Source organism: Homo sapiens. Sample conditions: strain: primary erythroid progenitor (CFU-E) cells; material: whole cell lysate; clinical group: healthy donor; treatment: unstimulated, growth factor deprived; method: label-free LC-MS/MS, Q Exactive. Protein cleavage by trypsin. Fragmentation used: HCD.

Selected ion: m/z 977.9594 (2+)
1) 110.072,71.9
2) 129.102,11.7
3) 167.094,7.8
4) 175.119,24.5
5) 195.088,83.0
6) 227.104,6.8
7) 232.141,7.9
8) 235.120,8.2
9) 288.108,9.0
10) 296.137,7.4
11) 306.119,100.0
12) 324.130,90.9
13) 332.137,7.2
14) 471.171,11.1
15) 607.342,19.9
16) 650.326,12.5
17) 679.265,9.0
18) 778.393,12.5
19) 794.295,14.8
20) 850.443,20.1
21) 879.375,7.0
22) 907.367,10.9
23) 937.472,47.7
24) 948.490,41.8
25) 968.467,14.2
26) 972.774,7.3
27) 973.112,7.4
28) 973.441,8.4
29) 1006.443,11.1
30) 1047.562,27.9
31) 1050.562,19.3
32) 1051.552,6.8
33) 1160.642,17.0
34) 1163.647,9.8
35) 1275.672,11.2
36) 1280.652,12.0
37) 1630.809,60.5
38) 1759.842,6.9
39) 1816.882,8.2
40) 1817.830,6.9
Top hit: HGEPEEDIVGLQAFQER picked at isotope +1, 90%
Mods: none
Molecular formula: C84H128N24O30
Intensity explained: 74%
Fragment assignments: 175.119 y1, 650.326 y5, 778.393 y6, 948.490 y8, 1047.562 y9, 1160.642 y10, 1275.672 y11, 1630.809 y14, 1759.842 y15, 1816.882 y16, 195.088 b2, 324.130 b3, 679.265 b6, 794.295 b7, 1006.443 b9, 306.119 b3-18, 167.094 a2, 296.137 a3, 968.467 precursor-18^2, 227.104 internal EP, 471.171 internal PEED, 110.072 imm H